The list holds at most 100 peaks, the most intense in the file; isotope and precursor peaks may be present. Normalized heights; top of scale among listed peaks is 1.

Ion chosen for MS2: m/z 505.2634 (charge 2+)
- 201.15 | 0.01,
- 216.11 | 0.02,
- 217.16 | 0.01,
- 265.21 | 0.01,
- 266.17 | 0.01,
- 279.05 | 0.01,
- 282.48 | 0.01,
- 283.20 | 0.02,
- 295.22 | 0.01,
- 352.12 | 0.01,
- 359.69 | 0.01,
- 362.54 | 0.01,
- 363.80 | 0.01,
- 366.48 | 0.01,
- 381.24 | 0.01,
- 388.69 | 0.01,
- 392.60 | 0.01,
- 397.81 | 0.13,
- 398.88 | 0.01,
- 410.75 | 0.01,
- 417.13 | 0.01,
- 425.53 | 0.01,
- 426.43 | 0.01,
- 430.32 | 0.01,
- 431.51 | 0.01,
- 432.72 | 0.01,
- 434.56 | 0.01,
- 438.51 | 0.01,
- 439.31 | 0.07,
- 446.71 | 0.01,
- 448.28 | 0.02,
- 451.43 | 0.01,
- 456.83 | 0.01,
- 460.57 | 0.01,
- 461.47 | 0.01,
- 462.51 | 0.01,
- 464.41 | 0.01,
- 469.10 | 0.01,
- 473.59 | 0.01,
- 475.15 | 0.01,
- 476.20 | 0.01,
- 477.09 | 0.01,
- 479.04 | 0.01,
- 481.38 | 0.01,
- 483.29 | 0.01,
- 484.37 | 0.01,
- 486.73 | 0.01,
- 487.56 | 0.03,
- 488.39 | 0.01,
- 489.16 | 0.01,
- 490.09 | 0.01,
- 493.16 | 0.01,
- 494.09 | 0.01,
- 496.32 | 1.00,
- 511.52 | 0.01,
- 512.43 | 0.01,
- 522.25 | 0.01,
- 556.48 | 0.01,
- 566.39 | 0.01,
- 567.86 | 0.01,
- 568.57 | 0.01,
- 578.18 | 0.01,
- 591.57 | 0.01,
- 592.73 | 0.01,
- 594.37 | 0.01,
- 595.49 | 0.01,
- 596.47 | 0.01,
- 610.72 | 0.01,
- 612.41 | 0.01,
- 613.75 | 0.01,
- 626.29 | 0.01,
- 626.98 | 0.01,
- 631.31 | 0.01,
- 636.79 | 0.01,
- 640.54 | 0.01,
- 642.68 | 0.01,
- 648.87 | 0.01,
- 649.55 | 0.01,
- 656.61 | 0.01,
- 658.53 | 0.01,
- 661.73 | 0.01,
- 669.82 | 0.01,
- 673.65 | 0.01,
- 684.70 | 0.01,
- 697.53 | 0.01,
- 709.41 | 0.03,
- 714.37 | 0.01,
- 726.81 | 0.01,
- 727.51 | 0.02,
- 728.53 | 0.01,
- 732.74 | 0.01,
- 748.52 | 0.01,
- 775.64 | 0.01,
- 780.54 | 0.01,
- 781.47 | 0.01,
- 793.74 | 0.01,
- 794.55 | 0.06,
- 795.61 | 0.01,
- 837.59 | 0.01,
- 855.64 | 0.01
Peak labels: 283.20 (y2 +QK[Label:13C(6)15N(2)]), 794.55 (y6), 397.81 (y6^2+), 448.28 (y7^2+ +T), 439.31 (y7-H2O^2+), 709.41 (b7-H2O), 496.32 (parent-H2O^2+), 795.61 (y6 13C)
Rank 1: GGTPWLDQK[Label:13C(6)15N(2)] - very high, 99%
PTMs: a heavy SILAC label on K9
Elemental formula: C39[13C]6H68N10[15N]2O14
Calculated monoisotopic mass: 1008.5120 Da
Cleavages seen: 3 of 8
From protein: Putative peptidyl-prolyl cis-trans isomerase (SAV0954, Q99VD4)
Neutral mass: 1008.512 Da
Order not fixed by the main ion series: P4-D7, Q8-K9

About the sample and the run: Derived from Staphylococcus aureus subsp. aureus str. Newman. Proteolysis: trypsin. Fragmentation used: CID. Fragment m/z values are accurate only to about 0.5.